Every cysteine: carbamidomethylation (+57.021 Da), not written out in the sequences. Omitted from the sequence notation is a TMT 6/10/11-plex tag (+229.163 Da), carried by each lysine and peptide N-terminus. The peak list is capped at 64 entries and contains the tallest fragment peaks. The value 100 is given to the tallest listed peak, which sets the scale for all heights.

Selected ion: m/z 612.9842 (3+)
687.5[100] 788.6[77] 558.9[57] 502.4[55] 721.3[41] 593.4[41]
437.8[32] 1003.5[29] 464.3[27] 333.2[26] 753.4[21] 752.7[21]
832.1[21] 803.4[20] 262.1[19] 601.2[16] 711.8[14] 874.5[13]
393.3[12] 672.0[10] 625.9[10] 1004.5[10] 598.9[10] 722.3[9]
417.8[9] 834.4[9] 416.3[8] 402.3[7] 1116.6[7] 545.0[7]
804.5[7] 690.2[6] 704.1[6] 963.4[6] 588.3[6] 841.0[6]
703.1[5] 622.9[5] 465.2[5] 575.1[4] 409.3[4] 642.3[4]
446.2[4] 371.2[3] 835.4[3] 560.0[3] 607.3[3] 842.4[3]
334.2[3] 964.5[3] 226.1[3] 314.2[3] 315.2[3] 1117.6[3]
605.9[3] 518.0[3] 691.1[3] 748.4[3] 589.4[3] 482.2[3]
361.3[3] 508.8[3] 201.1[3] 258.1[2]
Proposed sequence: MDLTLAELQEMASR (confident, 99%)
Molecular formula: C74[13C]4H134N19[15N]O26S2
Precursor mass error: -0.9 ppm
Explained intensity: 77%
From protein: Apoptosis-stimulating of p53 protein 2 (TP53BP2, Q13625)
What each peak is: 262.1: y2 | 333.2: y3 | 464.3: y4 | 593.4: y5 | 721.3: y6 | 834.4: y7 | 417.8: y7(2+) | 963.4: y8 | 482.2: y8(2+) | 690.2: b4 | 803.4: b5 | 874.5: b6 | 437.8: b6(2+) | 1003.5: b7 | 502.4: b7(2+) | 1116.6: b8 | 558.9: b8(2+) | 622.9: b9(2+) | 687.5: b10(2+) | 752.7: b11(2+) | 788.6: b12(2+) | 832.1: b13(2+) | 446.2: y4-H2O | 465.2: y4 13C | 691.1: b4 13C | 722.3: y6 13C | 804.5: b5 13C | 835.4: y7 13C | 964.5: y8 13C | 1004.5: b7 13C | 1117.6: b8 13C

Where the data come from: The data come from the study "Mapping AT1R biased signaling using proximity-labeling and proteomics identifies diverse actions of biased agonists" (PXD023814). Sample species: Homo sapiens. Recorded for this sample: material: cells (streptavidin-enriched proximity-labeled proteins); genotype: doxycycline-inducible AT1R-APEX overexpression; extract: biotin-streptavidin enrichment; method: TMT multiplexed labeling, Orbitrap. The digestion used trypsin. Precursors were fragmented using CID. Fragment masses are of low resolution, good to about 0.5 m/z.